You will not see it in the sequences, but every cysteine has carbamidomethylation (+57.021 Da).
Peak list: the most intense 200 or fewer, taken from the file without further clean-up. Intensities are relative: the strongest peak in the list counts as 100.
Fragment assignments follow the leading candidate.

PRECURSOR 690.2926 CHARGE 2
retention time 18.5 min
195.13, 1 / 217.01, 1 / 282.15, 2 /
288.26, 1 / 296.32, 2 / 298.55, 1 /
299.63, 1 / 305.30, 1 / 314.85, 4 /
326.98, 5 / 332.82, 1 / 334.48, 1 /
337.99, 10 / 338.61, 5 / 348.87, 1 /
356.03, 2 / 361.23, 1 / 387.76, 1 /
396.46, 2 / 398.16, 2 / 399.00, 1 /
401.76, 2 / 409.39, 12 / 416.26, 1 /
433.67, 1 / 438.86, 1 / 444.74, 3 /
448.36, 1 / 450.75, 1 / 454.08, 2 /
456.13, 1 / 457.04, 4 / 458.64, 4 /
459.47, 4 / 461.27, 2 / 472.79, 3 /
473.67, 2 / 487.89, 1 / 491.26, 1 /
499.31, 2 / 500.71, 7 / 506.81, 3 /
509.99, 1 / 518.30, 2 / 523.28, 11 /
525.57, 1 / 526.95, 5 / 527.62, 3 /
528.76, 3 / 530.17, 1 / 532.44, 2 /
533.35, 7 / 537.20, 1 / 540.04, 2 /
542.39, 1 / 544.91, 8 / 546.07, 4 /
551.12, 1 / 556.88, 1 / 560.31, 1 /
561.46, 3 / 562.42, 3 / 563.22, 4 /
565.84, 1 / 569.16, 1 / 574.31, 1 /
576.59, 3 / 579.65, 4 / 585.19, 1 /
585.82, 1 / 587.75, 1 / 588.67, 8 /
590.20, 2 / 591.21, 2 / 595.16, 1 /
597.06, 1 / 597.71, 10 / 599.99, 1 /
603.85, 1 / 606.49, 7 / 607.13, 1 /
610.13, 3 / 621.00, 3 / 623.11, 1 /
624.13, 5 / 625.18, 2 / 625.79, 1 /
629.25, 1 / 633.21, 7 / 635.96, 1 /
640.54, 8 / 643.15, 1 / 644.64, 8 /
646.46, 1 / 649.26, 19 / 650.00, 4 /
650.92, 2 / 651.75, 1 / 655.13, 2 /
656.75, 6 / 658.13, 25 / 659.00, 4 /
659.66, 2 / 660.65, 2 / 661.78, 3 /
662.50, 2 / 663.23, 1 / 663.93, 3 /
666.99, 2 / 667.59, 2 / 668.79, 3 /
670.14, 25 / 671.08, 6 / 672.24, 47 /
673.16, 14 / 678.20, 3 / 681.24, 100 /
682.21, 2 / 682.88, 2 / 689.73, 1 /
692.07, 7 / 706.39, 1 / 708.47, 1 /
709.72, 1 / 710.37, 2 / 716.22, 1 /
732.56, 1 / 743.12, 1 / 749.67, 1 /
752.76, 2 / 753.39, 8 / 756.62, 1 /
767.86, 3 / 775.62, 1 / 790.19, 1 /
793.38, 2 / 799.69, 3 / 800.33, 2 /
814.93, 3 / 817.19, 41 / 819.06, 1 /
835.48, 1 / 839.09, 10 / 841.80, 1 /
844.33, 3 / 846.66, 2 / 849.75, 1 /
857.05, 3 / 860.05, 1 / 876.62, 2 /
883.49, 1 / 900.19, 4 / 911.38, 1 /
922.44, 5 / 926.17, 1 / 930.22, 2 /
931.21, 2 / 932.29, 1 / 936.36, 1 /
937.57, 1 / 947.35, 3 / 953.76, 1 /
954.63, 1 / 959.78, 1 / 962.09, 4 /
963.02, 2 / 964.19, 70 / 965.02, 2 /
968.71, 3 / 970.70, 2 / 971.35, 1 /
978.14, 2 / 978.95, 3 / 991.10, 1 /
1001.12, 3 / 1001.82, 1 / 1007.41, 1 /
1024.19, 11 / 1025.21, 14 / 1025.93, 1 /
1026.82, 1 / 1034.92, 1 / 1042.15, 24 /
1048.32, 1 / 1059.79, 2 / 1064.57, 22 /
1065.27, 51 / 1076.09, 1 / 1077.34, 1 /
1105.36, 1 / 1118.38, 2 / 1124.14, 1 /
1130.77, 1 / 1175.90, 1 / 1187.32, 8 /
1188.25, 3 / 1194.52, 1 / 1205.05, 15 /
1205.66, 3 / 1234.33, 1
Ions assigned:
337.99 y2 +YR
523.28 y4 +NA
670.14 y5 +M[Oxidation]
817.19 y6 +M[Oxidation]
964.19 y7 +F
1065.27 y8 +T
597.71 y9²⁺ +E
314.85 b4
563.22 b6 +TF
857.05 b8 +M[Oxidation]M[Oxidation]
1042.15 b10 +NA
1205.05 b11 +Y
839.09 b8-H2O
1024.19 b10-H2O
1025.21 b10-NH3
1187.32 b11-H2O
409.39 y6²⁺ or y3
681.24 p-H2O²⁺
671.08 y5 M+1
965.02 y7 M+1
Peptide: GGAETFM[Oxidation]M[Oxidation]NAYR
Certainty: 99%
Modifications: oxidation on M7 and oxidation on M8
Monoisotopic mass: 1378.5646 Da
Error: +4.4 ppm
Matched intensity: 46%
Bond coverage: 8 of 11
Precursor neutral mass: 1378.571 Da

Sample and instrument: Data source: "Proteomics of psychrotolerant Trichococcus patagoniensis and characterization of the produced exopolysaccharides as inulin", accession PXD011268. Origin (species): Trichococcus patagoniensis. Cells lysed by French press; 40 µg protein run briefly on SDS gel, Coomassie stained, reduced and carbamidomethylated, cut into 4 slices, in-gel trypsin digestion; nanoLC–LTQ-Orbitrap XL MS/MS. Recorded for this sample: strain: DSM 18806T; material: cells; treatment: growth at 0 °C; extract: French press lysate, in-gel tryptic digest; fraction: gel slice c. Proteins were digested with trypsin. Precursors were fragmented using CID. Fragments were measured at unit resolution, so match them within 0.5 m/z.